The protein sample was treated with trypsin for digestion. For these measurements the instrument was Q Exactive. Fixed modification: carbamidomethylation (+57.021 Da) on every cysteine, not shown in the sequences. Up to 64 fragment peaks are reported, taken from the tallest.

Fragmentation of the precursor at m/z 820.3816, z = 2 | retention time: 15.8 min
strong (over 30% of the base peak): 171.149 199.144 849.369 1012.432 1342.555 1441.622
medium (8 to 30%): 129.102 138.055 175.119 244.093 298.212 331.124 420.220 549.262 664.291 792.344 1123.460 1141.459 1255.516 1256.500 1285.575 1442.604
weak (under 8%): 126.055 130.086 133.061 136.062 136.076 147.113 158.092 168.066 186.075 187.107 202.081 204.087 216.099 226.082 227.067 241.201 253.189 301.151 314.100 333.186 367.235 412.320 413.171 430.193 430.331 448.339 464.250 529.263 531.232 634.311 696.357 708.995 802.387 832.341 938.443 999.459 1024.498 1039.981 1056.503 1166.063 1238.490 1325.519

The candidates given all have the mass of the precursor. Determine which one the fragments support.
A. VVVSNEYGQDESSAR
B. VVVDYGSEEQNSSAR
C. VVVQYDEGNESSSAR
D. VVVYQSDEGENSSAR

Choice A (VVVSNEYGQDESSAR).

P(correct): 0.99
Assignments:
136.076: imm Y
158.092: y1-NH3+
171.149: a2+
175.119: y1+
187.107: int(VS)
199.144: b2+
202.081: int(SN)
216.099: int(NE-CO)
226.082: int(NE-H2O)
244.093: int(NE)
298.212: b3+
301.151: int(VSN)
331.124: int(SNE)
333.186: y3+
367.235: b4-H2O+
420.220: y4+
430.193: int(VSNE)
549.262: y5+
664.291: y6+
792.344: y7+
832.341: y8-NH3+
849.369: y8+
1012.432: y9+
1123.460: y10-H2O+
1238.490: y11-NH3+
1255.516: y11+
1325.519: y12-NH3+
1342.555: y12+
1441.622: y13+